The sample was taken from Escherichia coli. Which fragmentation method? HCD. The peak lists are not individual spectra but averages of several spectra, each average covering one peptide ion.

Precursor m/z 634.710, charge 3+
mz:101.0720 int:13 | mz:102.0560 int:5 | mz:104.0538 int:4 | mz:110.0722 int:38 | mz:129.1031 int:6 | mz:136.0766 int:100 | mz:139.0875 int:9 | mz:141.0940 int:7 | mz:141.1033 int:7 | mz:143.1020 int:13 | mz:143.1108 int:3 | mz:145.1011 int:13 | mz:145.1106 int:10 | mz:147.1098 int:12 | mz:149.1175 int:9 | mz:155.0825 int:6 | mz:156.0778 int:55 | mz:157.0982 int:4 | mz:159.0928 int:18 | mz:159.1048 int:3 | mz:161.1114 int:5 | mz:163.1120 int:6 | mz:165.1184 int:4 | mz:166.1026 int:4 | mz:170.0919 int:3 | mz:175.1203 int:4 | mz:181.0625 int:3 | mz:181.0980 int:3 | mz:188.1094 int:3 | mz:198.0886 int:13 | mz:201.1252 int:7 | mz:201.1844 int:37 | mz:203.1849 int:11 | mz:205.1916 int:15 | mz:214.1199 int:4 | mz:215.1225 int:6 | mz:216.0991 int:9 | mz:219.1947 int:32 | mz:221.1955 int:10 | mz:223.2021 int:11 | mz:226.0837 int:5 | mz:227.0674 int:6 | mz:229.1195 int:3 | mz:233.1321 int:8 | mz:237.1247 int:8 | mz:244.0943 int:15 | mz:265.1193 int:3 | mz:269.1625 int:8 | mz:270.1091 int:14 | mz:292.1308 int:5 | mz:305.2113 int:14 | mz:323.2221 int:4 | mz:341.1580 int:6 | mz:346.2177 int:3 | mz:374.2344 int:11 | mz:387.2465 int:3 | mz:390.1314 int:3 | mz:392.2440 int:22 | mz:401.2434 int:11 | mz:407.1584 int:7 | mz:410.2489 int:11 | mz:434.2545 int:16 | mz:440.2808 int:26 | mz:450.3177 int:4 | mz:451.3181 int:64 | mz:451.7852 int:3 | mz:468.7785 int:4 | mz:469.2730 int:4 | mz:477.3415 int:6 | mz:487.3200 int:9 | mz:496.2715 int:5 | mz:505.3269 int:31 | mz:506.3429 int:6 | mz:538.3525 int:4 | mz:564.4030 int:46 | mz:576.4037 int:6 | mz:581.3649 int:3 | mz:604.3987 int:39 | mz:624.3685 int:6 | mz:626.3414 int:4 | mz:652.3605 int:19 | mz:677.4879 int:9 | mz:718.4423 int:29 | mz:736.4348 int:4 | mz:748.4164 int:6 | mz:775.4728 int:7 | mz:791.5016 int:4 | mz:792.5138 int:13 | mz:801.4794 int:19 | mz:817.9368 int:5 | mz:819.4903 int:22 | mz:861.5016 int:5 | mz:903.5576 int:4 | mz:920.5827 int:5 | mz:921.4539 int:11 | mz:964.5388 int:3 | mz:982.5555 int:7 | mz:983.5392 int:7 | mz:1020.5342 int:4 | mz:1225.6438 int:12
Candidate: (itraq8)-SLVNTYQDILK(itraq8)
P(correct): 99%
Calculated monoisotopic mass: 1901.1083 Da
Share of listed intensity explained: 41%
Assignments: 451.32 = y(1); 564.40 = y(2); 677.49 = y(3); 792.51 = y(4); 920.58 = y(5); 392.24 = b(1); 505.33 = b(2); 604.40 = b(3); 718.44 = b(4); 819.49 = b(5); 982.56 = b(6); 1225.64 = b(8); 903.56 = y(5)-NH3; 451.79 = y(5)-H2O++; 487.32 = b(2)-H2O; 801.48 = b(5)-H2O; 964.54 = b(6)-H2O; 477.34 = a(2); 576.40 = a(3); 791.50 = a(5); 407.16 = int YQD; 101.07 = imm Q; 136.08 = imm Y; 305.21 = tag ion